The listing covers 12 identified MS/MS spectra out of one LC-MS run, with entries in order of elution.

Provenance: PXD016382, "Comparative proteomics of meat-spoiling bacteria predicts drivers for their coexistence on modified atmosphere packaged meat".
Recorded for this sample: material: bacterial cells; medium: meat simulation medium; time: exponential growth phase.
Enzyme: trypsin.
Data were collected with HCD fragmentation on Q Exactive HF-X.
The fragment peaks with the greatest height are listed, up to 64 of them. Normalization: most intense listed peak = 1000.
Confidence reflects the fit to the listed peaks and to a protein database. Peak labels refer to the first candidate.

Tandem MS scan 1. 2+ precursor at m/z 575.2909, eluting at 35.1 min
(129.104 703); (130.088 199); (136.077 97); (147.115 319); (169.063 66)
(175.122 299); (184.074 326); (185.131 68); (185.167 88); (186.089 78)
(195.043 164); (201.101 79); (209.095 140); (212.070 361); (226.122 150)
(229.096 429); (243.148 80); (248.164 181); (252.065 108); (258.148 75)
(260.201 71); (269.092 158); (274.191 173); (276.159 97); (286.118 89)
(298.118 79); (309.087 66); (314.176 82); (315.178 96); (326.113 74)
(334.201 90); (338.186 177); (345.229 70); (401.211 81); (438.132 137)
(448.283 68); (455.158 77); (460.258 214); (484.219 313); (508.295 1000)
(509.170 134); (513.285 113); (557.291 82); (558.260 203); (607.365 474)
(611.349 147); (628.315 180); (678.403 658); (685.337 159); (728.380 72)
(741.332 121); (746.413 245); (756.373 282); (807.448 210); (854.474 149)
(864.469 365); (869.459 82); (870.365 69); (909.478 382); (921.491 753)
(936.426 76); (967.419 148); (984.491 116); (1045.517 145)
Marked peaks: 508.295 y4, 921.491 y9, 678.403 y6, 607.365 y5, 229.096 b2, 864.469 y8, 212.070 b2-NH3, 175.122 y1, 807.448 y7, 338.186 y2, 269.092 b3-NH3, 136.077 immonium Y, 286.118 b3, 201.101 a2, 455.158 b5-NH3, 326.113 b4-NH3
Potential peptides:
1. NNGGEAVGLYR 90%
Molecular formula: C48H76N16O17
Mass error: +8.5 ppm
Matched intensity: 42%

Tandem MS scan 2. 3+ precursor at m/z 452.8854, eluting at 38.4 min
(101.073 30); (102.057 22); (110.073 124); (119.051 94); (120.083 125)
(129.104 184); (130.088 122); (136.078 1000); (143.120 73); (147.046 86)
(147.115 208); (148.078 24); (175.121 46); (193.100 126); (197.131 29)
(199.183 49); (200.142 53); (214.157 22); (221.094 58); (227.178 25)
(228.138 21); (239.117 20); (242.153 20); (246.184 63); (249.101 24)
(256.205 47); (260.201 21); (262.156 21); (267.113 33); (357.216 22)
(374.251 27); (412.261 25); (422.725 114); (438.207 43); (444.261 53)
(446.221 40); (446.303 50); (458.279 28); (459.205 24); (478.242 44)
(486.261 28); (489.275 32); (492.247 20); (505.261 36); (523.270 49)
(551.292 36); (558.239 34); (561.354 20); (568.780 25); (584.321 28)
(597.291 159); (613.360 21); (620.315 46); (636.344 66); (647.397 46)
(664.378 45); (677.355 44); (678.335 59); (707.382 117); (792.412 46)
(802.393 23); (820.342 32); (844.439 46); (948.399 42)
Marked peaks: 136.078 immonium Y, 147.115 y1, 129.104 y1-H2O, 597.291 y10++, 193.100 a2, 120.083 immonium F, 110.073 immonium H, 130.088 y1-NH3, 707.382 y6, 422.725 y7++, 636.344 y5, 246.184 y2, 221.094 b2, 200.142 int QV-CO, 844.439 y7, 478.242 y8-H2O++, 267.113 int EH, 489.275 y4, 101.073 immonium Q, 568.780 y9++, 249.101 int EH-H2O, 357.216 y3-NH3, 102.057 immonium E, 228.138 int QV, 239.117 int EH-CO
Potential peptides:
1. YGYEHAFDQVK 99%
Molecular formula: C63H85N15O19
Mass error: +14.5 ppm
Matched intensity: 65%

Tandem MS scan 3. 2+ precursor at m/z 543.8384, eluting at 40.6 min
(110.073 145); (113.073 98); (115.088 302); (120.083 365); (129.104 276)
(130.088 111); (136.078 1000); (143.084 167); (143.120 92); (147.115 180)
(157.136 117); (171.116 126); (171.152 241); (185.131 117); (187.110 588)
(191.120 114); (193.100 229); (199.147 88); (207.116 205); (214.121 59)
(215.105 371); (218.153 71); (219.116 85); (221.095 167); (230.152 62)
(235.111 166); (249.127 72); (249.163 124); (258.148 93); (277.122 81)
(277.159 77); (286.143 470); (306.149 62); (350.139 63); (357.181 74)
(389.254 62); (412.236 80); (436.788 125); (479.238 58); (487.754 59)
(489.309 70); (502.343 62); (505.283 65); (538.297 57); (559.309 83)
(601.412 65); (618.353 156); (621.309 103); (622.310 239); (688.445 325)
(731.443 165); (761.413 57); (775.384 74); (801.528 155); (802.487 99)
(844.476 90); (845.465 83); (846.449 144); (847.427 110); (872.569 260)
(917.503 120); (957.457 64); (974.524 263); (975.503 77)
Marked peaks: 187.110 a2, 286.143 b3, 215.105 b2, 688.445 y6, 129.104 y1-H2O, 872.569 y8, 147.115 y1, 801.528 y7, 436.788 y8++, 130.088 y1-NH3, 258.148 a3, 601.412 y5, 502.343 y4, 389.254 y3
Potential peptides:
1. DVALSVLNKK 99%
Molecular formula: C48H87N13O15
Mass error: +16.4 ppm
Matched intensity: 31%
Looks chimeric with: LGDALETGIAK, charge 2, m/z 544.31; its peaks: 171.116 b2, 218.153 y2, 357.181 b4, 489.309 y5, 618.353 y6, 731.443 y7, 917.503 y9, 974.524 y10

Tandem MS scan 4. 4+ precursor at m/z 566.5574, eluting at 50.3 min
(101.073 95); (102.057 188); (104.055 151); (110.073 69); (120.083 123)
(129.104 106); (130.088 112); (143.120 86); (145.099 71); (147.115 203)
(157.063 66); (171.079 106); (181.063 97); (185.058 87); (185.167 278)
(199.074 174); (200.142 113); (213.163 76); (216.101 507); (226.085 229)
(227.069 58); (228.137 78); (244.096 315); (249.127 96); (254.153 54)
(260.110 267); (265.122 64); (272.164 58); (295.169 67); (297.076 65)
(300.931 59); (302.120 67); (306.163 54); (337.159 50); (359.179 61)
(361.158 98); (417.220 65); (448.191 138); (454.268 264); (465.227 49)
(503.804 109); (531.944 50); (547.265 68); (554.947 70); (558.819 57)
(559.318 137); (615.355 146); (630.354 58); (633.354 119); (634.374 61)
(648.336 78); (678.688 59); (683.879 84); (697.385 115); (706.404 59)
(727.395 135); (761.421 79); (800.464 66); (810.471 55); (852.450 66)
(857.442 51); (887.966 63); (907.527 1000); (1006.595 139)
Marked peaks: 185.167 a2, 147.115 y1, 102.057 immonium E, 104.055 immonium M, 120.083 immonium F, 200.142 y2-H2O, 130.088 y1-NH3, 129.104 y1-H2O, 101.073 immonium Q, 213.163 b2, 110.073 immonium H, 852.450 y16++, 887.966 y17++, 706.404 y6
Potential peptides:
1. LVEFAGAGHAPHIEQPMLFAK 90%
Molecular formula: C105H159N27O27S
Mass error: +17.0 ppm
Matched intensity: 22%
Looks chimeric with: NESTMQVPLHNWLK, charge 3, m/z 566.29; its peaks: 244.096 b2, 697.385 y5, 810.471 y6, 907.527 y7, 1006.595 y8

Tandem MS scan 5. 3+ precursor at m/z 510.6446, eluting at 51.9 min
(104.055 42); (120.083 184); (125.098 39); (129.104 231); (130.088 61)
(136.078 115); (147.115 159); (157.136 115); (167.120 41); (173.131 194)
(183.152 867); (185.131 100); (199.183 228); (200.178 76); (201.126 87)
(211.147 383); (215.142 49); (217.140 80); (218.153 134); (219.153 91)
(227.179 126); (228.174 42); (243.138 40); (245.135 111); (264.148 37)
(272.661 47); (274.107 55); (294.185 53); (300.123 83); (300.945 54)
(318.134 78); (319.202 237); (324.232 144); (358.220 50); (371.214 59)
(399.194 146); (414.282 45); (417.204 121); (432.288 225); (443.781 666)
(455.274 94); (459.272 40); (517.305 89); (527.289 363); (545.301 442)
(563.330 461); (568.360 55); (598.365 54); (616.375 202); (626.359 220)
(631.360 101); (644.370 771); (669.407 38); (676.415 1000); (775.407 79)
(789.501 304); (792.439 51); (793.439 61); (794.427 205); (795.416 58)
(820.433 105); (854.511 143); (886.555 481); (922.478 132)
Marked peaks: 676.415 y6, 644.370 b6, 443.781 y8++, 886.555 y8, 563.330 y5, 545.301 b5, 211.147 b2-NH3, 527.289 b5-H2O, 789.501 y7, 319.202 y3, 129.104 y1-H2O, 199.183 int II-CO, 432.288 y4, 626.359 b6-H2O, 616.375 a6, 147.115 y1, 324.232 int PII, 854.511 b8, 218.153 y2, 227.179 int II, 417.204 int VSET, 245.135 int IM, 455.274 int PIIM, 517.305 a5, 201.126 y2-NH3, 300.123 int SET-H2O, 217.140 int IM-CO, 318.134 int SET, 200.178 a2, 130.088 y1-NH3, 371.214 b7++, 568.360 int PIIML, 358.220 int IIM, 215.142 int LT, 228.174 b2, 104.055 immonium M, 459.272 int IMLT, 669.407 int PIIMLT, 264.148 b5-H2O++
Potential peptides:
1. KVSETVPIIMLTAK 99%
Molecular formula: C69H124N16O20S
Mass error: +14.4 ppm
Matched intensity: 73%

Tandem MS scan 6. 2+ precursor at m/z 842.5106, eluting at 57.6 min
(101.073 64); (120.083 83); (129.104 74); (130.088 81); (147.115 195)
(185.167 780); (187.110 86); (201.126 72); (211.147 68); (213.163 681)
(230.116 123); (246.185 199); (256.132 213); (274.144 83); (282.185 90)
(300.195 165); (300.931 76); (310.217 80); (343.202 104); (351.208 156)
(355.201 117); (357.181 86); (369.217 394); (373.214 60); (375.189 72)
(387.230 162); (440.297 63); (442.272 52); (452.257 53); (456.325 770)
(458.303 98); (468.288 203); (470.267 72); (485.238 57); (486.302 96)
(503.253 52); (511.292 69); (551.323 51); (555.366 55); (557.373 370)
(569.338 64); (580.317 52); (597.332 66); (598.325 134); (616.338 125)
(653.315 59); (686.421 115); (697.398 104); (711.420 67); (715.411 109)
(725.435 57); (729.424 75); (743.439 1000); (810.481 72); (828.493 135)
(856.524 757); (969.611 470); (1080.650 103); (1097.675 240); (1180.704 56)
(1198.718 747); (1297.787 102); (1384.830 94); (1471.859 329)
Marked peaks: 743.439 y7, 185.167 a2, 456.325 y4, 856.524 y8, 1198.718 y11, 213.163 b2, 969.611 y9, 369.217 b4-H2O, 557.373 y5, 1471.859 y14, 1097.675 y10, 256.132 int VSS-H2O, 468.288 b5-H2O, 246.185 y2, 147.115 y1, 300.195 b3, 387.230 b4, 828.493 b8, 230.116 int TQ, 686.421 y6, 715.411 b7, 343.202 int TQL, 697.398 b7-H2O, 1080.650 y10-NH3, 1297.787 y12, 458.303 a5, 486.302 b5, 1384.830 y13, 282.185 b3-H2O, 187.110 int VS, 274.144 int VSS, 130.088 y1-NH3, 310.217 int PIV, 129.104 y1-H2O, 375.189 int SSVT, 201.126 int VT, 810.481 b8-H2O, 211.147 int PI, 101.073 immonium Q, 569.338 b6-H2O, 373.214 int VSSV, 725.435 y7-H2O, 1180.704 y11-H2O, 442.272 int VTQL
Potential peptides:
1. IVSSVTQLIGETPIVK 99%
Molecular formula: C76H134N18O24
Mass error: +14.7 ppm
Matched intensity: 86%

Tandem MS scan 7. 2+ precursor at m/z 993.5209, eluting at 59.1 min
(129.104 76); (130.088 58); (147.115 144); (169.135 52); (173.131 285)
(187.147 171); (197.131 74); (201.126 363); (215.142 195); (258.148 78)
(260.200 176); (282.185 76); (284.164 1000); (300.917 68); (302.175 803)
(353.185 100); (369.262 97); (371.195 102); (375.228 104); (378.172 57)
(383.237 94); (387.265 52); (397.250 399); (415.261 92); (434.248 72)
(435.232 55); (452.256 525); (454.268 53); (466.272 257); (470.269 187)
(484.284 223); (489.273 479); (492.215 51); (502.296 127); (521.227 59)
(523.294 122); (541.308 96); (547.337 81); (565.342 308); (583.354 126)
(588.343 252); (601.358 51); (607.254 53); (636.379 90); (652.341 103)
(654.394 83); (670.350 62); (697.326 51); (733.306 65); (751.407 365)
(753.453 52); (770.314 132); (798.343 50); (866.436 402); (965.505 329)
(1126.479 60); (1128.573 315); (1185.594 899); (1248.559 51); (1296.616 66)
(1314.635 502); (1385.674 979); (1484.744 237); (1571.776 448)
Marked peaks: 284.164 b3-H2O, 1385.674 y12, 1185.594 y10, 302.175 b3, 1314.635 y11, 489.273 y4, 1571.776 y14, 866.436 y7, 397.250 b4-H2O, 751.407 y6, 201.126 b2, 965.505 y8, 1128.573 y9, 173.131 a2, 588.343 y5, 1484.744 y13, 484.284 b5-H2O, 215.142 int LT, 260.200 y2, 187.147 int LT-CO, 147.115 y1, 502.296 b5, 583.354 b6-H2O, 375.228 y3, 415.261 b4, 654.394 b7-H2O, 258.148 int SVA, 129.104 y1-H2O, 197.131 int LT-H2O, 1296.616 y11-H2O, 130.088 y1-NH3, 378.172 int YVD, 387.265 a4, 492.215 int DYVN, 601.358 b6
Potential peptides:
1. SLTISVAEGYVDYVNDIK 99%
Molecular formula: C89H140N20O31
Mass error: +14.0 ppm
Matched intensity: 76%

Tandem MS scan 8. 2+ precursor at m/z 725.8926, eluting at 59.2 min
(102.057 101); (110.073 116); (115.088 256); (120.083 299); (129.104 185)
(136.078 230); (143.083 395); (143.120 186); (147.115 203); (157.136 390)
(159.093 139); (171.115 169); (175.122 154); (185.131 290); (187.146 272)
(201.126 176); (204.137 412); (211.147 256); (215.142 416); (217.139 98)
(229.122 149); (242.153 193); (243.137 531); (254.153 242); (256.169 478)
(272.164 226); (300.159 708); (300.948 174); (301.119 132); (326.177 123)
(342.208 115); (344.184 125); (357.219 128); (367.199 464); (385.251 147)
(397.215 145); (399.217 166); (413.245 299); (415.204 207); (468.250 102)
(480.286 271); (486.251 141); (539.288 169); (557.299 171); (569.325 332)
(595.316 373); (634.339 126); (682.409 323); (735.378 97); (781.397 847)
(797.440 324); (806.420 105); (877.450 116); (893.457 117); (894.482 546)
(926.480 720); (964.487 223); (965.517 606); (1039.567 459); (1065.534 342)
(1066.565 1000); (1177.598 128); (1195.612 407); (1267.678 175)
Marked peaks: 1066.565 y9, 781.397 y6, 965.517 y8, 894.482 y7, 243.137 int LE, 256.169 b3, 367.199 y3, 215.142 int LE-CO, 204.137 y2, 1195.612 y10, 143.083 b2, 595.316 y5, 480.286 y4, 115.088 a2, 136.078 immonium Y, 415.204 int IWD, 147.115 y1, 129.104 y1-H2O, 201.126 int DL-CO, 557.299 b6, 539.288 b6-H2O, 229.122 int DL, 159.093 immonium W, 1177.598 y10-H2O, 344.184 int LET, 326.177 int LET-H2O, 877.450 y7-NH3, 468.250 b5-H2O, 102.057 immonium E
Potential peptides:
1. AALETAIWDLYGK 99%
Molecular formula: C68H103N15O20
Mass error: +14.0 ppm
Matched intensity: 53%
Looks chimeric with: ALDLLEDLGLSHR, charge 2, m/z 726.41; its peaks: 175.122 y1, 185.131 b2, 300.159 b3, 399.217 y3, 413.245 b4, 569.325 y5, 682.409 y6, 797.440 y7, 926.480 y8, 1039.567 y9, 1267.678 y11

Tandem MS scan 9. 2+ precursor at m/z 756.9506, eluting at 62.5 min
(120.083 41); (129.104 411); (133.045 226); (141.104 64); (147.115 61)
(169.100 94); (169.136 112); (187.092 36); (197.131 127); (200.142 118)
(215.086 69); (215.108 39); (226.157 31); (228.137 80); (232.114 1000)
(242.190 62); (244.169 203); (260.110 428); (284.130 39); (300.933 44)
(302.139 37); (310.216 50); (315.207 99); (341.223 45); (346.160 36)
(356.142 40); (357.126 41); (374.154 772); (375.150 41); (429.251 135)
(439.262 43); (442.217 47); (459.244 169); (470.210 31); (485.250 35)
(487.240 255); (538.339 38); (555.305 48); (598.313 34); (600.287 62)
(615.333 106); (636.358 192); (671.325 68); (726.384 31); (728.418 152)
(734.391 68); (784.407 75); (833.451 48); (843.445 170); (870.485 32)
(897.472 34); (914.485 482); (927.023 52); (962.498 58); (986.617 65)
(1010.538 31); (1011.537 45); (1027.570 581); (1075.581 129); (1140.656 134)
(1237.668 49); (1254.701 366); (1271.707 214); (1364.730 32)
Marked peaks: 129.104 y1-H2O, 487.240 y4-NH3, 1271.707 y11, 636.358 y11++, 1075.581 y9, 734.391 y6, 242.190 b2, 147.115 y1, 962.498 y8, 833.451 y7
Potential peptides:
1. KIPVLEVVMDELK 90%
Molecular formula: C69H121N15O20S
Mass error: +15.4 ppm
Matched intensity: 18%
Looks chimeric with: C[+57.0215]VNILADLWNAPK, charge 2, m/z 757.41; its peaks: 244.169 y2, 260.110 b2, 315.207 y3, 374.154 b3, 429.251 y4, 615.333 y5, 728.418 y6, 843.445 y7, 914.485 y8, 1027.570 y9, 1140.656 y10, 1254.701 y11

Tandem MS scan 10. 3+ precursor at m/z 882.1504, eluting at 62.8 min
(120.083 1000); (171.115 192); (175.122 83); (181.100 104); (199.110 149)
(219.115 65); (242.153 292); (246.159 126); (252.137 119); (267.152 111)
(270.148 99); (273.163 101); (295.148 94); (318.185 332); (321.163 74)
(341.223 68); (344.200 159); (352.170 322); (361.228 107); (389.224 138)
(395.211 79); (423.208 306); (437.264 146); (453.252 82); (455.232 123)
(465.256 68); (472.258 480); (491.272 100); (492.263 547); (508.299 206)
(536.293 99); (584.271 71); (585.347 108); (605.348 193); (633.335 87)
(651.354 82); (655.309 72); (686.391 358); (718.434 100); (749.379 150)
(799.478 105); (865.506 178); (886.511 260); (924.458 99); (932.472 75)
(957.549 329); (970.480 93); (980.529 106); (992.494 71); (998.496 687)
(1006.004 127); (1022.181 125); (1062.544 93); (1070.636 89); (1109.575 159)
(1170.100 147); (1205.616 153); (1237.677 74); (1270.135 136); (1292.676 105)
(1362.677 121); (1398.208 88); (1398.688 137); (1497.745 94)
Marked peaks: 472.258 y4, 686.391 y6, 957.549 y9, 242.153 b2, 886.511 y8, 246.159 y2, 455.232 y4-NH3, 252.137 int APT-H2O, 585.347 y5, 799.478 y7, 270.148 int APT, 924.458 b8, 1070.636 y10, 633.335 b5, 175.122 y1, 453.252 int PLNQ, 651.354 int PTPLNQ, 341.223 b3
Potential peptides:
1. IQVEYYGAPTPLNQLASITIPEAR 99%
Molecular formula: C120H190N30O37
Mass error: +14.6 ppm
Matched intensity: 28%

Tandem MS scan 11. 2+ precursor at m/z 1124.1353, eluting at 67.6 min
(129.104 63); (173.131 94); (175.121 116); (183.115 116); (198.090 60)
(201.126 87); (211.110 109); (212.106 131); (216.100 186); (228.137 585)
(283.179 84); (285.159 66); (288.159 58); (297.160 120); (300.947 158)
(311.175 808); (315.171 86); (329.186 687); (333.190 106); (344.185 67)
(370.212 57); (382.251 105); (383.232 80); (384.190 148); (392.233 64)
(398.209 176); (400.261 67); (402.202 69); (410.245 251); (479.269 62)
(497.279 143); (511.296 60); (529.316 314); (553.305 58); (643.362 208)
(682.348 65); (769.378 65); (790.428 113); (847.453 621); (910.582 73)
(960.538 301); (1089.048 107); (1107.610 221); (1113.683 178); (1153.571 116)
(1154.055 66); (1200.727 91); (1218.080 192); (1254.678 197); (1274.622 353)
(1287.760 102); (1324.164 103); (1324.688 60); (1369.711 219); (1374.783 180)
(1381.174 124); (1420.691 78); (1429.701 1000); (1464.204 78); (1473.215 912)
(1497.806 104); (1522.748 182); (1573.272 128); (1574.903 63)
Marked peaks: 1374.783 y13, 1113.683 y10, 175.121 y1, 1287.760 y12, 1200.727 y11, 344.185 b3, 1574.903 y15
Potential peptides:
1. ITELSESLSSSPLFAGLLLNR 90%
Molecular formula: C100H167N25O33
Mass error: +17.9 ppm
Matched intensity: 7%

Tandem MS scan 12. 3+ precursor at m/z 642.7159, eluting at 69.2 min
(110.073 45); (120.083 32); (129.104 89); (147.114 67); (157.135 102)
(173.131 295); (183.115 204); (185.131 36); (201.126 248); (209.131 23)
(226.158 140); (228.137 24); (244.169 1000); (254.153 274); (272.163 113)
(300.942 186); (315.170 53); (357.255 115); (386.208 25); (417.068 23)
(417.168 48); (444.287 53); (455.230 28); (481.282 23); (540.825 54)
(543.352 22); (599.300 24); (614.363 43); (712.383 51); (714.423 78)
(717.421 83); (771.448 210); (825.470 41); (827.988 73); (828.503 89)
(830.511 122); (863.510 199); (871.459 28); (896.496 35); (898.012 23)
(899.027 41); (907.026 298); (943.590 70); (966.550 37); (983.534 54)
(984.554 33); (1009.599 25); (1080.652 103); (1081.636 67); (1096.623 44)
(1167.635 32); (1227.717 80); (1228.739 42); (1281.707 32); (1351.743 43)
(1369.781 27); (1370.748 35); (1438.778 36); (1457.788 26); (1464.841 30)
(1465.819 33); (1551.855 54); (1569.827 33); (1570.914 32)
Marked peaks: 244.169 y2, 907.026 y17++, 173.131 a2, 254.153 b3-H2O, 201.126 b2, 771.448 y14++, 183.115 b2-H2O, 863.510 y16++, 226.158 y2-H2O, 830.511 y8, 357.255 y3, 272.163 b3, 1080.652 y10, 157.135 int AI-CO, 129.104 y1-H2O, 717.421 y7, 1227.717 y11, 714.423 y13++, 827.988 y15++, 943.590 y9, 147.114 y1, 983.534 b9, 1551.855 b15-H2O, 540.825 y10++, 315.170 int INS, 444.287 y4, 110.073 immonium H, 1096.623 b10, 614.363 y11++, 185.131 int AI, 1465.819 b14-NH3, 120.083 immonium F, 1464.841 b14-H2O, 386.208 int SAIN, 228.137 int IN, 898.012 y17-H2O++, 481.282 b5-H2O, 543.352 y5
Potential peptides:
1. ISAINSLFHILSSVSIPK 99%
Molecular formula: C89H148N22O25
Mass error: +14.1 ppm
Matched intensity: 81%